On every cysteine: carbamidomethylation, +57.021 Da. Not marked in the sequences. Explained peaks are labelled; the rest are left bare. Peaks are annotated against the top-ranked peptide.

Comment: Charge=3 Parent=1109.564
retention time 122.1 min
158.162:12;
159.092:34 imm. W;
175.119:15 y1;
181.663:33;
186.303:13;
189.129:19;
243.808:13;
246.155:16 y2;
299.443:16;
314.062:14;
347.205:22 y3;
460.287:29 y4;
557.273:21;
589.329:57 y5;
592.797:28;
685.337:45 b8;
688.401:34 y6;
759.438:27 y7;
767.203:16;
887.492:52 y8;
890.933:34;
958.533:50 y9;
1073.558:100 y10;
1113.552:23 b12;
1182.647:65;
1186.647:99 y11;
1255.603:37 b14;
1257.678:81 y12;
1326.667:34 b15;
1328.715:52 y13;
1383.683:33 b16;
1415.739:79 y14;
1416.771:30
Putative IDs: {"LM[Oxidation]AGAGPAPM[Oxidation]LAAAAGWQTLSAALDAQAVELTAR": "99%"}
Mods: oxidation on M2 and oxidation on M10
Chemical formula: C144H236N40O46S2
Calculated mass: 3325.6799 Da
Explained intensity: 75%
Bond coverage: 19 of 33
Protein: PPE family immunomodulator PPE68 (PPE68, P9WHW9)
Protein's organism: Mycobacterium tuberculosis
Neutral mass: 3325.670 Da

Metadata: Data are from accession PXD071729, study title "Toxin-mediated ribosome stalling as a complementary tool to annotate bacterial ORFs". Sample from Mycobacterium tuberculosis H37Rv. The digesting enzyme was trypsin. Analysis was carried out on Orbitrap Eclipse.